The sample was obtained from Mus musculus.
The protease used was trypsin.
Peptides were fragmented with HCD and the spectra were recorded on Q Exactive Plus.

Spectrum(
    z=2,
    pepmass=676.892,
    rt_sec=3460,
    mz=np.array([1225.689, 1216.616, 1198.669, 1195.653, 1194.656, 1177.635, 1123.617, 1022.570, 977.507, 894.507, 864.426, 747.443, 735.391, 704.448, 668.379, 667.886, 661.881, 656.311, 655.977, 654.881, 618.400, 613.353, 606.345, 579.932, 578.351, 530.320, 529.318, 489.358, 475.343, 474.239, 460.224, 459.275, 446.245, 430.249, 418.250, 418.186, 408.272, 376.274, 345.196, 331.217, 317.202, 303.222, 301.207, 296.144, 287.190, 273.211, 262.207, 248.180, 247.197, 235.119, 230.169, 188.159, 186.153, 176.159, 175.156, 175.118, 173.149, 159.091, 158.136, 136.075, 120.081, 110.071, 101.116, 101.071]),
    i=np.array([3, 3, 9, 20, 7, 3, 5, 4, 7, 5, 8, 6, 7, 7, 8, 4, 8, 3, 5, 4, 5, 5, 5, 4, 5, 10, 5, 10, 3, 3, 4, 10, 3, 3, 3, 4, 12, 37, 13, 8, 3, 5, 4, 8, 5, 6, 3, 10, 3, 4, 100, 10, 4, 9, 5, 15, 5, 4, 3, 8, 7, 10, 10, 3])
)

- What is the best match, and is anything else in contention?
  [TMT6plex]-TQFEELK[TMT6plex]
Confidence: 0.99
Runners-up: n/a

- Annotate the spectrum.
  101.071 is immonium Q, 120.081 is immonium F, 230.169 is cleaved tag, 303.222 is a1, 331.217 is b1, 376.274 is y1, 459.275 is b2, 489.358 is y2, 578.351 is a3, 606.345 is b3, 618.400 is y3, 667.886 is parent-H2O++, 668.379 is parent-NH3++, 735.391 is b4, 747.443 is y4, 864.426 is b5, 894.507 is y5, 977.507 is b6, 1022.570 is y6

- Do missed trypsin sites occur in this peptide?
  Zero.

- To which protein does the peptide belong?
  Nucleoprotein TPR (Tpr, F6ZDS4), residues 1517 to 1523.

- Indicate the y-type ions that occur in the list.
  y1, y2, y3, y4, y5 and y6.

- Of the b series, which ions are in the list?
  b1, b2, b3, b4, b5 and b6.